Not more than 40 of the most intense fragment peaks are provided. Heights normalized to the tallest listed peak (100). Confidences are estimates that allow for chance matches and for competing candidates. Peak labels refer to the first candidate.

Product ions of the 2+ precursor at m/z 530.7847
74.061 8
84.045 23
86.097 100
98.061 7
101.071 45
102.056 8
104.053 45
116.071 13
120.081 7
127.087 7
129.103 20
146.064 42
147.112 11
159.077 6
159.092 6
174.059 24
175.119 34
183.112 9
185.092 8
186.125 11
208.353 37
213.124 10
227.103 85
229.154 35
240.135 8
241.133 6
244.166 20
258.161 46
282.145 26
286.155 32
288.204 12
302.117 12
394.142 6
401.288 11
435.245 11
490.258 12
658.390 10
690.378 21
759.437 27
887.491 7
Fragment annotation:
86.097	Imm-L/I
104.053	Imm-M
101.071	Imm-Q
146.064	a1
175.119	y1
759.437	y6
174.059	b1
84.045	Imm-E-H2O
302.117	b2
288.204	y2
401.288	y3
435.245	y7-H2O++
658.390	y5
74.061	Imm-T
102.056	Imm-E
887.491	y7
Interpretation: (ac)-MQTQEILR
Conf.: very strong, 99%
Formula: C44H77N13O15S; Monoisotopic mass: 1059.5383 Da; Precursor error: +15.6 ppm; Protein's organism: Felis catus; Measured neutral mass: 1059.555 Da; Stretches of unproven order: Q4-E5

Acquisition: The sample originates from Felis catus. The sample: material: brain tissue; health: healthy. Digested with trypsin. Setup: Q Exactive HF, HCD.